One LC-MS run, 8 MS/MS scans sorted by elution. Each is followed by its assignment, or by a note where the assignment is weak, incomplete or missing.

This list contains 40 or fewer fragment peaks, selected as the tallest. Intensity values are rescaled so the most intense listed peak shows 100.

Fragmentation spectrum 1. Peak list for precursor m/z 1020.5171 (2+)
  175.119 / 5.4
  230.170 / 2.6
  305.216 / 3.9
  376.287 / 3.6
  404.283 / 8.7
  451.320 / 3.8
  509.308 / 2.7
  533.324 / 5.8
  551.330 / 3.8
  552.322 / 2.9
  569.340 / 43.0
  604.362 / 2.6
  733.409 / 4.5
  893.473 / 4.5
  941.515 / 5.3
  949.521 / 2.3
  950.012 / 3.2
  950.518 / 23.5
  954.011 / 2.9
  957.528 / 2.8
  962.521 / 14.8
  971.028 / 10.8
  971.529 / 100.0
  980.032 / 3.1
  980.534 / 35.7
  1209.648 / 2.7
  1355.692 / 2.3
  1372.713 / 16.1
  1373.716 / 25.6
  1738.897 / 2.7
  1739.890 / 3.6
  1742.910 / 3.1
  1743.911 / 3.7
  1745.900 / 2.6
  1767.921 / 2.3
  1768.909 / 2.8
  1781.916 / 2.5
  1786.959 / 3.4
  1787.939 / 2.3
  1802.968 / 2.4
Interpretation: [+304.2071]-VEAEAGGSGART[+79.9663]PPLSR at M+1
Match confidence: 80%
Alternatives: [+304.2071]-VEAEAGGS[+79.9663]GARTPPLSR at M+1 (5%)
Source protein: TSC22 domain family protein 4 (TSC22D4, Q9Y3Q8)
Matched peaks for the first candidate:
  175.119 / 5.4 <y1+>
  230.170 / 2.6 <unknown>
  305.216 / 3.9 <tag ion>
  376.287 / 3.6 <a1+>
  404.283 / 8.7 <b1+>
  451.320 / 3.8 <unknown>
  509.308 / 2.7 <unknown>
  533.324 / 5.8 <b2+>
  551.330 / 3.8 <y5-H2O+>
  552.322 / 2.9 <unknown>
  569.340 / 43.0 <y5+>
  604.362 / 2.6 <b3+>
  733.409 / 4.5 <b4+>
  893.473 / 4.5 <unknown>
  941.515 / 5.3 <unknown>
  949.521 / 2.3 <unknown>
  950.012 / 3.2 <unknown>
  950.518 / 23.5 <unknown>
  954.011 / 2.9 <unknown>
  957.528 / 2.8 <unknown>
  962.521 / 14.8 <unknown>
  971.028 / 10.8 <precursor-H3PO4++>
  971.529 / 100.0 <precursor-H3PO4++ isotope>
  980.032 / 3.1 <unknown>
  980.534 / 35.7 <unknown>
  1209.648 / 2.7 <unknown>
  1355.692 / 2.3 <unknown>
  1372.713 / 16.1 <b12-H3PO4+>
  1373.716 / 25.6 <b12-H3PO4+ isotope>
  1738.897 / 2.7 <unknown>
  1739.890 / 3.6 <unknown>
  1742.910 / 3.1 <unknown>
  1743.911 / 3.7 <unknown>
  1745.900 / 2.6 <unknown>
  1767.921 / 2.3 <unknown>
  1768.909 / 2.8 <unknown>
  1781.916 / 2.5 <unknown>
  1786.959 / 3.4 <unknown>
  1787.939 / 2.3 <unknown>
  1802.968 / 2.4 <unknown>

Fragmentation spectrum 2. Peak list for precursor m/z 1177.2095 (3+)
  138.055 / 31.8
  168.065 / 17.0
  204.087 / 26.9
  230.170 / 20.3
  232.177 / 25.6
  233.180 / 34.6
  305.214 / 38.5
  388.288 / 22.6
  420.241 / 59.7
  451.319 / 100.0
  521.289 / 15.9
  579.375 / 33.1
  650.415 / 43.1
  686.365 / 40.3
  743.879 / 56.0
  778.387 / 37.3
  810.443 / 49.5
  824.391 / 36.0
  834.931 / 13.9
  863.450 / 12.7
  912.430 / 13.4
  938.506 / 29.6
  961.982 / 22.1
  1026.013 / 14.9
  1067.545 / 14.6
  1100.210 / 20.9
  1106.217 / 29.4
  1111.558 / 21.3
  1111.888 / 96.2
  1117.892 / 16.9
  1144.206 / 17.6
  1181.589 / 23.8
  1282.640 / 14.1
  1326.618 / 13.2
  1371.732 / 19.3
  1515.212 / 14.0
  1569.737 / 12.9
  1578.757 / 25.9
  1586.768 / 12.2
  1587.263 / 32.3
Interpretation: [+304.2071]-DTTSDK[+304.2071]DDS[+79.9663]LGS[+79.9663]QQTNEQC[+57.0215]AQK[+304.2071] at M+1
Match confidence: 95%
PTMs: a TMTpro tag on the N-terminus, a TMTpro tag on K6, phosphorylation on S9, phosphorylation on S12, carbamidomethylation on C19 and a TMTpro tag on K22 | Source protein: Nuclear autoantigen Sp-100 (SP100, P23497)
Matched peaks:
  138.055 / 31.8 <unknown>
  168.065 / 17.0 <unknown>
  204.087 / 26.9 <unknown>
  230.170 / 20.3 <unknown>
  232.177 / 25.6 <unknown>
  233.180 / 34.6 <unknown>
  305.214 / 38.5 <tag ion>
  388.288 / 22.6 <unknown>
  420.241 / 59.7 <b1+>
  451.319 / 100.0 <y1+>
  521.289 / 15.9 <b2+>
  579.375 / 33.1 <y2+>
  650.415 / 43.1 <y3+>
  686.365 / 40.3 <b7++>
  743.879 / 56.0 <b8++>
  778.387 / 37.3 <b9-H3PO4++>
  810.443 / 49.5 <y4+>
  824.391 / 36.0 <b5+>
  834.931 / 13.9 <b10-H3PO4++>
  863.450 / 12.7 <b11-H3PO4++>
  912.430 / 13.4 <b11++>
  938.506 / 29.6 <y5+>
  961.982 / 22.1 <unknown>
  1026.013 / 14.9 <unknown>
  1067.545 / 14.6 <y6+>
  1100.210 / 20.9 <unknown>
  1106.217 / 29.4 <unknown>
  1111.558 / 21.3 <unknown>
  1111.888 / 96.2 <unknown>
  1117.892 / 16.9 <unknown>
  1144.206 / 17.6 <precursor-H3PO4+++>
  1181.589 / 23.8 <y7+>
  1282.640 / 14.1 <y8+>
  1326.618 / 13.2 <unknown>
  1371.732 / 19.3 <b7+>
  1515.212 / 14.0 <unknown>
  1569.737 / 12.9 <unknown>
  1578.757 / 25.9 <unknown>
  1586.768 / 12.2 <unknown>
  1587.263 / 32.3 <unknown>

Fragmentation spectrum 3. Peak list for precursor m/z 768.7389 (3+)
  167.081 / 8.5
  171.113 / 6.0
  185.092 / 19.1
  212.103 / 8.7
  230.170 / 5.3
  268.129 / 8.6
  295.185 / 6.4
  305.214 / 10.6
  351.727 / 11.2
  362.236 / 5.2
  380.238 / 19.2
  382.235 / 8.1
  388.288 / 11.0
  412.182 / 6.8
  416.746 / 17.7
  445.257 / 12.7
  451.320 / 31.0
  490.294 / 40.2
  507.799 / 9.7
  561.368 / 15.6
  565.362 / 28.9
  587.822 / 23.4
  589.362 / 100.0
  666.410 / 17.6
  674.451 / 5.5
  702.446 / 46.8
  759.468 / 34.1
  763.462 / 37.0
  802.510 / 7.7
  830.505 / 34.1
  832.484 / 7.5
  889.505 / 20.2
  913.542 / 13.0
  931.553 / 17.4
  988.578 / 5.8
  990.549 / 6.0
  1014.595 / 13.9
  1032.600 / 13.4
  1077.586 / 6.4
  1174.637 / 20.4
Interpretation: [+304.2071]-GQVIGATTPSTGS[+79.9663]PTNK[+304.2071]
Match confidence: 99%
PTMs: a TMTpro tag on the N-terminus, phosphorylation on S13 and a TMTpro tag on K17 | Source protein: YEATS domain-containing protein 2 (YEATS2, Q9ULM3)
Matched peaks:
  167.081 / 8.5 <int PS-H2O>
  171.113 / 6.0 <int IG>
  185.092 / 19.1 <int PS>
  212.103 / 8.7 <unknown>
  230.170 / 5.3 <unknown>
  268.129 / 8.6 <unknown>
  295.185 / 6.4 <unknown>
  305.214 / 10.6 <tag ion>
  351.727 / 11.2 <unknown>
  362.236 / 5.2 <b1+>
  380.238 / 19.2 <unknown>
  382.235 / 8.1 <y4++>
  388.288 / 11.0 <unknown>
  412.182 / 6.8 <unknown>
  416.746 / 17.7 <y5-H3PO4++>
  445.257 / 12.7 <y6-H3PO4++>
  451.320 / 31.0 <y1+>
  490.294 / 40.2 <b2+>
  507.799 / 9.7 <unknown>
  561.368 / 15.6 <a3+>
  565.362 / 28.9 <y2+>
  587.822 / 23.4 <y9-H3PO4++>
  589.362 / 100.0 <b3+>
  666.410 / 17.6 <y3+>
  674.451 / 5.5 <a4+>
  702.446 / 46.8 <b4+>
  759.468 / 34.1 <b5+>
  763.462 / 37.0 <y4+>
  802.510 / 7.7 <a6+>
  830.505 / 34.1 <b6+>
  832.484 / 7.5 <y5-H3PO4+>
  889.505 / 20.2 <y6-H3PO4+>
  913.542 / 13.0 <b7-H2O+>
  931.553 / 17.4 <b7+>
  988.578 / 5.8 <unknown>
  990.549 / 6.0 <y7-H3PO4+>
  1014.595 / 13.9 <b8-H2O+>
  1032.600 / 13.4 <b8+>
  1077.586 / 6.4 <y8-H3PO4+>
  1174.637 / 20.4 <y9-H3PO4+>

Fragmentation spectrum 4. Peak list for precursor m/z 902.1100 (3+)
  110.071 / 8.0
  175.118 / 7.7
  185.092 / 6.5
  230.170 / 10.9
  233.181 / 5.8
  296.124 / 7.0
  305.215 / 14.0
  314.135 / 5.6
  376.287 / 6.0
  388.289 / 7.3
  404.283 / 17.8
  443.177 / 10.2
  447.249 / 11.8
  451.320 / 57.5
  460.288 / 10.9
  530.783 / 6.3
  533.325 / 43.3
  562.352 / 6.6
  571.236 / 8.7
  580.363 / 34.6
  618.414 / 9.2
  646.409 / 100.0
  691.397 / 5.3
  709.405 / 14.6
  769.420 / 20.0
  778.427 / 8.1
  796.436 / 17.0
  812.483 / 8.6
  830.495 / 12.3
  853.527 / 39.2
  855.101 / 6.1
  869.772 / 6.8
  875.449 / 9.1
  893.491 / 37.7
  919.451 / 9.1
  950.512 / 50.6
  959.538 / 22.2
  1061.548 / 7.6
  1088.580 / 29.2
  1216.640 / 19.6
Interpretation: [+304.2071]-VELPSEEQVS[+79.9663]GSQGPSEEK[+304.2071]
Match confidence: 70%
Alternatives: [+304.2071]-VELPSEEQVSGS[+79.9663]QGPSEEK[+304.2071] (25%)
Source protein: A-kinase anchor protein 12 (AKAP12, Q02952)
Matched peaks for the first candidate:
  110.071 / 8.0 <unknown>
  175.118 / 7.7 <unknown>
  185.092 / 6.5 <int PS>
  230.170 / 10.9 <unknown>
  233.181 / 5.8 <unknown>
  296.124 / 7.0 <int PSE-H2O>
  305.215 / 14.0 <tag ion>
  314.135 / 5.6 <int PSE>
  376.287 / 6.0 <a1+>
  388.289 / 7.3 <unknown>
  404.283 / 17.8 <b1+>
  443.177 / 10.2 <int PSEE>
  447.249 / 11.8 <y5++>
  451.320 / 57.5 <y1+>
  460.288 / 10.9 <unknown>
  530.783 / 6.3 <y7-H2O++>
  533.325 / 43.3 <b2+>
  562.352 / 6.6 <y2-H2O+>
  571.236 / 8.7 <int PSEEQ>
  580.363 / 34.6 <y2+>
  618.414 / 9.2 <a3+>
  646.409 / 100.0 <b3+>
  691.397 / 5.3 <y3-H2O+>
  709.405 / 14.6 <y3+>
  769.420 / 20.0 <unknown>
  778.427 / 8.1 <y4-H2O+>
  796.436 / 17.0 <y4+>
  812.483 / 8.6 <b5-H2O+>
  830.495 / 12.3 <b5+>
  853.527 / 39.2 <unknown>
  855.101 / 6.1 <unknown>
  869.772 / 6.8 <unknown>
  875.449 / 9.1 <unknown>
  893.491 / 37.7 <y5+>
  919.451 / 9.1 <unknown>
  950.512 / 50.6 <y6+>
  959.538 / 22.2 <b6+>
  1061.548 / 7.6 <y7-NH3+>
  1088.580 / 29.2 <b7+>
  1216.640 / 19.6 <b8+>

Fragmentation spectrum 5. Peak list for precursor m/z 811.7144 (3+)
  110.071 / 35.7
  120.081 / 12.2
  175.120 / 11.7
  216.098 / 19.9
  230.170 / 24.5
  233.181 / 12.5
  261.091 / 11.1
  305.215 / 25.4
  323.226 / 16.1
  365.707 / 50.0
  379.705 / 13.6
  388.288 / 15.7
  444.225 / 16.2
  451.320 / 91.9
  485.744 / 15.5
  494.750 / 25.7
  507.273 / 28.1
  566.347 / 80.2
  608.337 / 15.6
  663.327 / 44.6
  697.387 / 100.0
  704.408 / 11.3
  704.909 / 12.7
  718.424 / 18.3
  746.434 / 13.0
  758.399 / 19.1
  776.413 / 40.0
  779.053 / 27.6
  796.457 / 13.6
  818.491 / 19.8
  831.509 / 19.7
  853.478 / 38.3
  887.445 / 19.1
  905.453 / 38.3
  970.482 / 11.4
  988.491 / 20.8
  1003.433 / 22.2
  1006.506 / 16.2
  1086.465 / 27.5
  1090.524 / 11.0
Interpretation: [+304.2071]-SDSS[+79.9663]LETMENTGVMDK[+304.2071] at M+1
Match confidence: 65%
Alternatives: [+304.2071]-SDS[+79.9663]SLETMENTGVMDK[+304.2071] at M+1 (35%)
Source protein: Phosphatidylinositide phosphatase SAC2 (INPP5F, Q9Y2H2)
Matched peaks for the first candidate:
  110.071 / 35.7 <unknown>
  120.081 / 12.2 <unknown>
  175.120 / 11.7 <unknown>
  216.098 / 19.9 <int NT>
  230.170 / 24.5 <unknown>
  233.181 / 12.5 <unknown>
  261.091 / 11.1 <int ME>
  305.215 / 25.4 <tag ion>
  323.226 / 16.1 <unknown>
  365.707 / 50.0 <unknown>
  379.705 / 13.6 <unknown>
  388.288 / 15.7 <unknown>
  444.225 / 16.2 <unknown>
  451.320 / 91.9 <y1+>
  485.744 / 15.5 <unknown>
  494.750 / 25.7 <unknown>
  507.273 / 28.1 <b2+>
  566.347 / 80.2 <y2+>
  608.337 / 15.6 <unknown>
  663.327 / 44.6 <b4-H3PO4+>
  697.387 / 100.0 <y3+>
  704.408 / 11.3 <unknown>
  704.909 / 12.7 <unknown>
  718.424 / 18.3 <unknown>
  746.434 / 13.0 <unknown>
  758.399 / 19.1 <unknown>
  776.413 / 40.0 <b5-H3PO4+>
  779.053 / 27.6 <unknown>
  796.457 / 13.6 <y4+>
  818.491 / 19.8 <unknown>
  831.509 / 19.7 <unknown>
  853.478 / 38.3 <y5+>
  887.445 / 19.1 <unknown>
  905.453 / 38.3 <b6-H3PO4+>
  970.482 / 11.4 <unknown>
  988.491 / 20.8 <unknown>
  1003.433 / 22.2 <b6+>
  1006.506 / 16.2 <b7-H3PO4+>
  1086.465 / 27.5 <b7-H2O+>
  1090.524 / 11.0 <unknown>

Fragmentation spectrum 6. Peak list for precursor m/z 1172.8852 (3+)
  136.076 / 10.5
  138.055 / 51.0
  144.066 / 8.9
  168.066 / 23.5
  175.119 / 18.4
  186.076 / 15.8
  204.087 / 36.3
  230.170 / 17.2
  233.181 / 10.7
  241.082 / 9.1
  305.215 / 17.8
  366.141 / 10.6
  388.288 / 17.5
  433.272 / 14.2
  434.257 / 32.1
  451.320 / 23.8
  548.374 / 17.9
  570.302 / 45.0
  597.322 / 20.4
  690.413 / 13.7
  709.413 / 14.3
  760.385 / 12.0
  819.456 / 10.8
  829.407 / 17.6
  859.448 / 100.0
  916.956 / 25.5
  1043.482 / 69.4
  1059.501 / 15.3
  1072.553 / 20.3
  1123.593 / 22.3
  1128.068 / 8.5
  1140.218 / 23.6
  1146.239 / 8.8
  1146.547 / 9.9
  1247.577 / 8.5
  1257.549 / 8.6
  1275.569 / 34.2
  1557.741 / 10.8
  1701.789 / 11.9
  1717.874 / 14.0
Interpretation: [+304.2071]-EYYSTESEPLT[+79.9663]N[+0.9840]GGQK[+304.2071]PSSSDTFFR
Match confidence: 90%
PTMs: a TMTpro tag on the N-terminus, phosphorylation on T11, deamidation on N12 and a TMTpro tag on K16 | Source protein: Bridge-like lipid transfer protein family member 3B (BLTP3B, A0JNW5)
Matched peaks:
  136.076 / 10.5 <imm. Y>
  138.055 / 51.0 <unknown>
  144.066 / 8.9 <unknown>
  168.066 / 23.5 <unknown>
  175.119 / 18.4 <y1+>
  186.076 / 15.8 <unknown>
  204.087 / 36.3 <unknown>
  230.170 / 17.2 <unknown>
  233.181 / 10.7 <unknown>
  241.082 / 9.1 <unknown>
  305.215 / 17.8 <tag ion>
  366.141 / 10.6 <unknown>
  388.288 / 17.5 <unknown>
  433.272 / 14.2 <unknown>
  434.257 / 32.1 <b1+>
  451.320 / 23.8 <unknown>
  548.374 / 17.9 <unknown>
  570.302 / 45.0 <y4+>
  597.322 / 20.4 <b2+>
  690.413 / 13.7 <unknown>
  709.413 / 14.3 <unknown>
  760.385 / 12.0 <b3+>
  819.456 / 10.8 <unknown>
  829.407 / 17.6 <b4-H2O+>
  859.448 / 100.0 <y13++>
  916.956 / 25.5 <y14++>
  1043.482 / 69.4 <y9+>
  1059.501 / 15.3 <b6-H2O+>
  1072.553 / 20.3 <unknown>
  1123.593 / 22.3 <unknown>
  1128.068 / 8.5 <y18-H3PO4++>
  1140.218 / 23.6 <precursor-H3PO4+++>
  1146.239 / 8.8 <unknown>
  1146.547 / 9.9 <unknown>
  1247.577 / 8.5 <unknown>
  1257.549 / 8.6 <unknown>
  1275.569 / 34.2 <b8-H2O+>
  1557.741 / 10.8 <unknown>
  1701.789 / 11.9 <b12-H3PO4+>
  1717.874 / 14.0 <y13+>

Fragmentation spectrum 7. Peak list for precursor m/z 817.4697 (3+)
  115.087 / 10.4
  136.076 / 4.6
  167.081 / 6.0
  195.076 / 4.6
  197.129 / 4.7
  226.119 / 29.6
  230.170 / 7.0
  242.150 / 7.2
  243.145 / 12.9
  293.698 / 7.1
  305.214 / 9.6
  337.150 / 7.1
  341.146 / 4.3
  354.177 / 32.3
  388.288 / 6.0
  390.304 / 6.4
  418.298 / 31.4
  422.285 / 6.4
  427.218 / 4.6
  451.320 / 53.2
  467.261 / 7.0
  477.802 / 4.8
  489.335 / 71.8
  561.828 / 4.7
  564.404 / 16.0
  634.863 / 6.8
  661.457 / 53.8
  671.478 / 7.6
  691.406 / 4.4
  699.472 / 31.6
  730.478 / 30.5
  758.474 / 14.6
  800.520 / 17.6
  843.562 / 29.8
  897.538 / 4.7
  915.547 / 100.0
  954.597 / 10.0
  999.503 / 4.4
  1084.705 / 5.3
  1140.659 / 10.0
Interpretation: [+304.2071]-LAPITDPQQLQLS[+79.9663]PLK[+304.2071]
Match confidence: 99%
PTMs: a TMTpro tag on the N-terminus, phosphorylation on S13 and a TMTpro tag on K16 | Source protein: Ribonucleoside-diphosphate reductase subunit M2 (RRM2, P31350)
Matched peaks:
  115.087 / 10.4 <unknown>
  136.076 / 4.6 <unknown>
  167.081 / 6.0 <unknown>
  195.076 / 4.6 <unknown>
  197.129 / 4.7 <unknown>
  226.119 / 29.6 <int PQ>
  230.170 / 7.0 <unknown>
  242.150 / 7.2 <int QL>
  243.145 / 12.9 <unknown>
  293.698 / 7.1 <unknown>
  305.214 / 9.6 <tag ion>
  337.150 / 7.1 <unknown>
  341.146 / 4.3 <int DPQ>
  354.177 / 32.3 <int PQQ>
  388.288 / 6.0 <unknown>
  390.304 / 6.4 <a1+>
  418.298 / 31.4 <b1+>
  422.285 / 6.4 <y5-H3PO4++>
  427.218 / 4.6 <int PITD>
  451.320 / 53.2 <y1+>
  467.261 / 7.0 <int PQQL>
  477.802 / 4.8 <unknown>
  489.335 / 71.8 <b2+>
  561.828 / 4.7 <unknown>
  564.404 / 16.0 <y2+>
  634.863 / 6.8 <unknown>
  661.457 / 53.8 <y3+>
  671.478 / 7.6 <a4+>
  691.406 / 4.4 <unknown>
  699.472 / 31.6 <b4+>
  730.478 / 30.5 <y4-H3PO4+>
  758.474 / 14.6 <unknown>
  800.520 / 17.6 <b5+>
  843.562 / 29.8 <y5-H3PO4+>
  897.538 / 4.7 <b6-H2O+>
  915.547 / 100.0 <b6+>
  954.597 / 10.0 <unknown>
  999.503 / 4.4 <unknown>
  1084.705 / 5.3 <y7-H3PO4+>
  1140.659 / 10.0 <b8+>

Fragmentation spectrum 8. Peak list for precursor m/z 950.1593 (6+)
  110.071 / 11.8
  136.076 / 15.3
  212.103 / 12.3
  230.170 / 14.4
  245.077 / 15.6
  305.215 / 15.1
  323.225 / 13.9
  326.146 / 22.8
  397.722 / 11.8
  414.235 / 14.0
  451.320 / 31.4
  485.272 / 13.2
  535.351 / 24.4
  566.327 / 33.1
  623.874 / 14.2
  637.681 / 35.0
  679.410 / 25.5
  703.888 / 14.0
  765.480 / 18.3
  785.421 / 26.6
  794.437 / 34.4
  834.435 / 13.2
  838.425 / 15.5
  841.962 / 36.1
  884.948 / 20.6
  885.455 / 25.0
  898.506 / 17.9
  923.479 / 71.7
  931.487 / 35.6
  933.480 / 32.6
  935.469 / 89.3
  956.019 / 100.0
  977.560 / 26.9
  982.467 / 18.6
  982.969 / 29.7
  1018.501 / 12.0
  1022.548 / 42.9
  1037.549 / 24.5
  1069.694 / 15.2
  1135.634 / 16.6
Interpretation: [+304.2071]-FNIDEVLQEWEAEHGK[+304.2071]EETN[+0.9840]GPSNQK[+304.2071]PVK[+304.2071]S[+79.9663]PDNSIK[+304.2071]
Match confidence: 60%
Alternatives: [+304.2071]-FNIDEVLQEWEAEHGK[+304.2071]EETNGPSN[+0.9840]QK[+304.2071]PVK[+304.2071]S[+79.9663]PDNSIK[+304.2071] (10%); [+304.2071]-FNIDEVLQEWEAEHGK[+304.2071]EETNGPSNQK[+304.2071]PVK[+304.2071]S[+79.9663]PDNSIK[+304.2071] at M+1 (10%)
Matched peaks for the first candidate:
  110.071 / 11.8 <imm. H>
  136.076 / 15.3 <unknown>
  212.103 / 12.3 <unknown>
  230.170 / 14.4 <unknown>
  245.077 / 15.6 <unknown>
  305.215 / 15.1 <tag ion>
  323.225 / 13.9 <unknown>
  326.146 / 22.8 <unknown>
  397.722 / 11.8 <unknown>
  414.235 / 14.0 <unknown>
  451.320 / 31.4 <y1+>
  485.272 / 13.2 <unknown>
  535.351 / 24.4 <unknown>
  566.327 / 33.1 <b2+>
  623.874 / 14.2 <unknown>
  637.681 / 35.0 <unknown>
  679.410 / 25.5 <b3+>
  703.888 / 14.0 <unknown>
  765.480 / 18.3 <y4+>
  785.421 / 26.6 <unknown>
  794.437 / 34.4 <b4+>
  834.435 / 13.2 <unknown>
  838.425 / 15.5 <unknown>
  841.962 / 36.1 <unknown>
  884.948 / 20.6 <unknown>
  885.455 / 25.0 <unknown>
  898.506 / 17.9 <unknown>
  923.479 / 71.7 <b5+>
  931.487 / 35.6 <unknown>
  933.480 / 32.6 <unknown>
  935.469 / 89.3 <unknown>
  956.019 / 100.0 <unknown>
  977.560 / 26.9 <y6+>
  982.467 / 18.6 <unknown>
  982.969 / 29.7 <unknown>
  1018.501 / 12.0 <unknown>
  1022.548 / 42.9 <b6+>
  1037.549 / 24.5 <unknown>
  1069.694 / 15.2 <unknown>
  1135.634 / 16.6 <b7+>

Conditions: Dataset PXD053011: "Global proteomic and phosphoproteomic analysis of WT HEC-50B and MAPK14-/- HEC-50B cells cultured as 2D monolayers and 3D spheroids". Biological source: Homo sapiens. Recorded for this sample: strain: HEC-50B; material: cells; time: 12 days culture; extract: phosphopeptides (Fe-NTA enrichment); mixed conditions: wild type and MAPK14 knockout, 2D monolayer and 3D spheroid; fraction: 1. Peptides were produced with trypsin as the protease. Instrument: Orbitrap Exploris 480 (fragmentation by HCD).